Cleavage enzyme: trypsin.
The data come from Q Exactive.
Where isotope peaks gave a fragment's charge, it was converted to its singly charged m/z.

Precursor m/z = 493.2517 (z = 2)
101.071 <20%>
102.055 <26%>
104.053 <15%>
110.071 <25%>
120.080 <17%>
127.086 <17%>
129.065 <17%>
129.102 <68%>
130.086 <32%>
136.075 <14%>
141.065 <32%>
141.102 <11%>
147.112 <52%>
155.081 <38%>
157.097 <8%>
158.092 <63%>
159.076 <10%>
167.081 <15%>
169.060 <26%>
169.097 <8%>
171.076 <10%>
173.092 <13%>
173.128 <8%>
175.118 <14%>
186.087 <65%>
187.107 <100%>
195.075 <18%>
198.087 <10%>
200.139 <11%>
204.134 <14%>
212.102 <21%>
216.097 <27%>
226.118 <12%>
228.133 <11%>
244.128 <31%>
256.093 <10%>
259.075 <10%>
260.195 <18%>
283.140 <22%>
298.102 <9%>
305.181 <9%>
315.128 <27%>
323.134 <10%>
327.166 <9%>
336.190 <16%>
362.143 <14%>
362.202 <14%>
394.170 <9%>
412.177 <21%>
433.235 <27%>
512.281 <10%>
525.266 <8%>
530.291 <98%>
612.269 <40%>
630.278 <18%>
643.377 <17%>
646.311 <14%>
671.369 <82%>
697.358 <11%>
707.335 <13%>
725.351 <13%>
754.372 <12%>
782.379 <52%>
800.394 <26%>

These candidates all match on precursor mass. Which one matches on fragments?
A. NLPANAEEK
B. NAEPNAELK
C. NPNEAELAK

Answer: B

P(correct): 95%
Labelled peaks: 102.055 Imm-E, 129.102 y1-H2O, 130.086 y1-NH3, 147.112 y1, 158.092 a2, 169.060 b2-NH3, 186.087 b2, 260.195 y2, 283.140 int(PNA), 298.102 b3-NH3, 315.128 b3, 336.190 y6^2, 394.170 b4-H2O, 412.177 b4, 525.266 int(PNAEL), 671.369 y6